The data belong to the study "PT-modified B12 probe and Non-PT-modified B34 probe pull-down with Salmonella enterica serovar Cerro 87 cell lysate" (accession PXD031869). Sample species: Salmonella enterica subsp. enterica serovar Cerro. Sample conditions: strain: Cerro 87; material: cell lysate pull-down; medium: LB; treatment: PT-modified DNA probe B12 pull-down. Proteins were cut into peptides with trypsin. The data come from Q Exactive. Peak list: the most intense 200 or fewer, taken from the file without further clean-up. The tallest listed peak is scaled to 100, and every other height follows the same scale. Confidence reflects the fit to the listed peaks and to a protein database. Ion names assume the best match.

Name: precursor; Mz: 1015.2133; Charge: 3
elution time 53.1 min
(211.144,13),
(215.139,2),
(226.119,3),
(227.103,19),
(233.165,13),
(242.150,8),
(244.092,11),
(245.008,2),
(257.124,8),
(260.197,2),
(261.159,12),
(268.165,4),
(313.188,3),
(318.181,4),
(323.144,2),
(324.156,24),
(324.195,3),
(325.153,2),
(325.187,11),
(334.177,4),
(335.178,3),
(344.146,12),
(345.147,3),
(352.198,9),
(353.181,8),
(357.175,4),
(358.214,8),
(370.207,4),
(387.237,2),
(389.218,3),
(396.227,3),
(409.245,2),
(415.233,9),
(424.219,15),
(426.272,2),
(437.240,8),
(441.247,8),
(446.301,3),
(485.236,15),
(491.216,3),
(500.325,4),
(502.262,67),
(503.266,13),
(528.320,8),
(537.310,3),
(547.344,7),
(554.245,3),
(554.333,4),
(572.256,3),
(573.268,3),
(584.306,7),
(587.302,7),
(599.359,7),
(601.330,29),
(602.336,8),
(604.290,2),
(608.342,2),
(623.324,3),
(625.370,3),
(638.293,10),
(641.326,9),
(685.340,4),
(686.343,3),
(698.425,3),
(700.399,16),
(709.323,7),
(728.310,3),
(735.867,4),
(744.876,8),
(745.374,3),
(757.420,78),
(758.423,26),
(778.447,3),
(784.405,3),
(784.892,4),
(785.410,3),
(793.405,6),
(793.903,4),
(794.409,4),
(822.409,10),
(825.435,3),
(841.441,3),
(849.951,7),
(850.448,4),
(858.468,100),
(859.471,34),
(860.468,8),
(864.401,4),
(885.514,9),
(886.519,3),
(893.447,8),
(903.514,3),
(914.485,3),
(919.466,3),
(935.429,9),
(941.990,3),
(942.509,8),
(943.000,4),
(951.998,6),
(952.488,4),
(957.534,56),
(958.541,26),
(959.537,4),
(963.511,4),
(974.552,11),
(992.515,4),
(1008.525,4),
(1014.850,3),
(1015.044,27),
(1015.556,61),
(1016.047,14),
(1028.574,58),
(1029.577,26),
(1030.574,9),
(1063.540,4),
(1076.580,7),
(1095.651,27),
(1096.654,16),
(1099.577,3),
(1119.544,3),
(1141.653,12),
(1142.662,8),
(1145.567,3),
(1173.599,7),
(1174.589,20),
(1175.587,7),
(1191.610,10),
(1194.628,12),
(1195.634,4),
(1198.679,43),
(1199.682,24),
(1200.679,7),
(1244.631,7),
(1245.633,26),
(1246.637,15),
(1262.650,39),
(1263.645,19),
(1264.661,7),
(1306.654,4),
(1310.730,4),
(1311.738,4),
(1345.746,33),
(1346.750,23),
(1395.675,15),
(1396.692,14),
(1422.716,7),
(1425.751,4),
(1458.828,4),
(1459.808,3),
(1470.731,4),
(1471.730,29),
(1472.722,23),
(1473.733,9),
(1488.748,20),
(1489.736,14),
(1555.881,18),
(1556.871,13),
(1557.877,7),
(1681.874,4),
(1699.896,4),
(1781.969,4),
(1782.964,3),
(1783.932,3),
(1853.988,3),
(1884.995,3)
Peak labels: 211.144 -> internal-PI; 227.103 -> internal-PE; 233.165 -> internal-IF-CO; 242.150 -> internal-AGI; 257.124 -> b3+; 261.159 -> internal-IF; 313.188 -> internal-AGIA; 318.181 -> internal-IFG; 323.144 -> internal-AGGH; 324.156 -> internal-PEP; 352.198 -> b4-H2O+; 353.181 -> b4-NH3+; 358.214 -> internal-PIF; 370.207 -> b4+; 389.218 -> internal-FGLA; 415.233 -> internal-PIFG; 424.219 -> b5-NH3+; 437.240 -> internal-PEPI; 441.247 -> b5+; 485.236 -> y4-NH3+; 502.262 -> y4+; 503.266 -> y4+ 13C; 528.320 -> internal-PIFGL; 537.310 -> b6-NH3+; 554.333 -> b6+; 584.306 -> y5-NH3+; 587.302 -> b13-H2O++; 599.359 -> internal-PIFGLA; 601.330 -> y5+; 602.336 -> y5+ 13C; 608.342 -> b7-NH3+; 623.324 -> b14-NH3++; 625.370 -> b7+; 641.326 -> internal-PEPIFG; 700.399 -> y6+; 735.867 -> b16-H2O++; 744.876 -> b16++; 745.374 -> b16++ 13C; 757.420 -> y7+; 758.423 -> y7+ 13C; 778.447 -> y15++; 784.405 -> b17-H2O++; 784.892 -> b17-NH3++; 793.405 -> b17++; 793.903 -> b17++ 13C; 794.409 -> b17++ 13C2; 841.441 -> y8-NH3+; 849.951 -> b18++; 850.448 -> b18++ 13C; 858.468 -> y8+; 859.471 -> y8+ 13C; 860.468 -> y8+ 13C2; 914.485 -> b19-H2O++; 951.998 -> b20++; 957.534 -> y9+; 958.541 -> y9+ 13C; 959.537 -> y9+ 13C2; 963.511 -> b11+; 1008.525 -> b21++; 1028.574 -> y10+; 1029.577 -> y10+ 13C; 1030.574 -> y10+ 13C2; 1076.580 -> b12+; 1141.653 -> y11+; 1142.662 -> y11+ 13C; 1173.599 -> b13-H2O+; 1174.589 -> b13-NH3+; 1175.587 -> b13-NH3+ 13C; 1191.610 -> b13+; 1198.679 -> y12+; 1199.682 -> y12+ 13C; 1200.679 -> y12+ 13C2; 1244.631 -> b14-H2O+; 1262.650 -> b14+; 1263.645 -> b14+ 13C; 1345.746 -> y13+; 1346.750 -> y13+ 13C; 1458.828 -> y14+; 1470.731 -> b16-H2O+; 1471.730 -> b16-NH3+; 1472.722 -> b16-NH3+ 13C; 1473.733 -> b16-NH3+ 13C2; 1488.748 -> b16+; 1555.881 -> y15+; 1556.871 -> y15+ 13C; 1557.877 -> y15+ 13C2; 1681.874 -> b18-NH3+; 1781.969 -> y17+; 1782.964 -> y17+ 13C
Peptide call: QAGIALAGGHSIDAPEPIFGLAVTGVVPTER
Confidence: 0.99
Close rivals: nothing close
Bond coverage: 21 of 30